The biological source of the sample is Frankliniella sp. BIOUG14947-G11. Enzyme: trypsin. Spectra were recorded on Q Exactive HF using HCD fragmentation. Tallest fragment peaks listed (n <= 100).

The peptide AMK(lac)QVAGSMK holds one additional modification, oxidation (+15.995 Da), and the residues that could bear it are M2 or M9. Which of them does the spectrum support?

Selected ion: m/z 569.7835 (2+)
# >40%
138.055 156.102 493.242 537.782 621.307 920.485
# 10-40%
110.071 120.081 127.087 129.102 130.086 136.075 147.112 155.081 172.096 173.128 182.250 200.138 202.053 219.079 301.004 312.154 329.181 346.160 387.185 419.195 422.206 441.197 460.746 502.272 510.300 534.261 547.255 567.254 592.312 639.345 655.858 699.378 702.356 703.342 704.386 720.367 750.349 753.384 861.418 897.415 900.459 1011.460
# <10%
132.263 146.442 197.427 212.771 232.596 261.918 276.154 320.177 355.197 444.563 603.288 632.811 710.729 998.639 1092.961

The modified residue is M2: AM(ox)K(lac)QVAGSMK. The observation of y5 at 493.242, y6 at 592.312 and y8 at 920.485 is consistent with M2 and inconsistent with M9.

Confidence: 90%
Annotated peaks: 147.112 is y1 +K, 422.206 is y4 +GSM, 493.242 is y5 +A, 592.312 is y6 +V, 720.367 is y7 +Q, 920.485 is y8 +K(lac), 460.746 is y8++, 534.261 is y9++ +M(ox), 219.079 is b2 +AM(ox), 419.195 is b3 +K(lac), 547.255 is b4 +Q, 861.418 is b8, 129.102 is y1-H2O, 130.086 is y1-NH3, 702.356 is y7-H2O, 703.342 is y7-NH3, 155.081 is b2-CH4SO, 355.197 is b3-CH4SO, 537.782 is parent-CH4SO++